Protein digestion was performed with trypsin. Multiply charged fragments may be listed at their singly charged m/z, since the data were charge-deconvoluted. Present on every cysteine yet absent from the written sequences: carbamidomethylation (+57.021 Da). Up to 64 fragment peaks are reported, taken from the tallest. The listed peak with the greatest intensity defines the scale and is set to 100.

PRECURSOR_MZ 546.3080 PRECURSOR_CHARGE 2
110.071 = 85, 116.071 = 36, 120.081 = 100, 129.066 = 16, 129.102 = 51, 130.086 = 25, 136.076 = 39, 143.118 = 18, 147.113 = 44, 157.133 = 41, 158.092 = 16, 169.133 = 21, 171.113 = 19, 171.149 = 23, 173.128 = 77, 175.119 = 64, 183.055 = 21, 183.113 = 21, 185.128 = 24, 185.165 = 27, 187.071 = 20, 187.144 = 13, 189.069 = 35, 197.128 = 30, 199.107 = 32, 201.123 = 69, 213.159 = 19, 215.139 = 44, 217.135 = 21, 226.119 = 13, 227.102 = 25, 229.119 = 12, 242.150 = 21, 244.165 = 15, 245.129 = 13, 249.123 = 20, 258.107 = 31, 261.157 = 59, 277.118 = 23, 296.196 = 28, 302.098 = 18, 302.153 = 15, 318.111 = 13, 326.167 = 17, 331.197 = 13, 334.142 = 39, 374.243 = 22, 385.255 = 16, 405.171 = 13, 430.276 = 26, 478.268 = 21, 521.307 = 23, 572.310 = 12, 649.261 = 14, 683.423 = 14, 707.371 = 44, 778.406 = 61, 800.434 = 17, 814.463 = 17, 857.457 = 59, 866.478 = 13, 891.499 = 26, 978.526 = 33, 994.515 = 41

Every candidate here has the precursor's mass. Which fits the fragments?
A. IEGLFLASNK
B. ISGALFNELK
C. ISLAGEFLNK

Choice C (ISLAGEFLNK). Matched b and y ions by option: 3 for A, 4 for B and 9 for C.

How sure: 0.99
Annotated peaks:
immonium F: 120.081
a2: 173.128
b2: 201.123
y7: 778.406
y2: 261.157
y1-H2O: 129.102
y1: 147.113
y6: 707.371
int(GEF): 334.142
y9: 978.526
int(AGE): 258.107
b3-H2O: 296.196
y8: 891.499
y1-NH3: 130.086
y4: 521.307
y3: 374.243
b2-H2O: 183.113
int(LAG): 242.150